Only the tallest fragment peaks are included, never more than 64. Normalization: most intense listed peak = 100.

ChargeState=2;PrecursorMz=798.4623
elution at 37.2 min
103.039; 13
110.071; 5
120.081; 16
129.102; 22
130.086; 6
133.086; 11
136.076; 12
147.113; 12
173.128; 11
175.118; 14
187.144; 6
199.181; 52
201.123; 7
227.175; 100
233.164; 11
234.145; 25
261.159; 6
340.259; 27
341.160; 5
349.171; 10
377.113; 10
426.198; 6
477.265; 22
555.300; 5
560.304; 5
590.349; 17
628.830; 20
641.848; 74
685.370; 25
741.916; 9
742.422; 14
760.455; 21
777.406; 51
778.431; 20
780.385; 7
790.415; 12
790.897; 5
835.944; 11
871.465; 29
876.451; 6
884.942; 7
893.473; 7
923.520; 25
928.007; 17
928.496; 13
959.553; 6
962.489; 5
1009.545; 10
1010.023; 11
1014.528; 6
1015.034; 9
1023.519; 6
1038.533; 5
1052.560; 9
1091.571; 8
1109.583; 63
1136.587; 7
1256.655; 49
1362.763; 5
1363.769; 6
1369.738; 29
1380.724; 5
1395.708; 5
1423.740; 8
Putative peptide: ILLFGEYGIIKDSK
Confidence: 90%
PTMs: none
Elemental formula: C76H122N16O21
Calculated mass: 1594.8970 Da
Protein match: GHMP kinase (Celly_0838, F0RCY3)
Species: Cellulophaga lytica
Peak labels: 120.08: F immonium, 129.10: y1-18, 130.09: y1-17, 136.08: Y immonium, 147.11: y1, 199.18: a2, 227.18: b2, 233.16: int(LF-28), 234.15: y2, 261.16: int(LF), 340.26: b3, 349.17: y3, 477.27: y4, 555.30: y10^2, 590.35: y5, 628.83: y11^2, 685.37: y12^2, 741.92: y13^2, 742.42: y13^2+i, 760.46: y7, 893.47: b8, 923.52: y8, 1052.56: y9, 1091.57: y10-18, 1109.58: y10, 1256.66: y11, 1362.76: b12, 1363.77: b12+i, 1369.74: y12

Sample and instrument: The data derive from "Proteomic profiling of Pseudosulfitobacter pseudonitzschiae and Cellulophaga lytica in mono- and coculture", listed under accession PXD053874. The study's record names Cellulophaga lytica and Pseudosulfitobacter pseudonitzschiae. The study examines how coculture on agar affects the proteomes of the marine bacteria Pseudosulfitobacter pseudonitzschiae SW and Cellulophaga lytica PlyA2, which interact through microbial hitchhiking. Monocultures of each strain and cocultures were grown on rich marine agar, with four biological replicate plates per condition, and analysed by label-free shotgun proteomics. Experimental condition: material: cells from agar colonies; medium: RMAR agar (1.2% agar). Proteolytic enzyme: trypsin. The measurements used Orbitrap Exploris 480 as the mass spectrometer and HCD for fragmentation.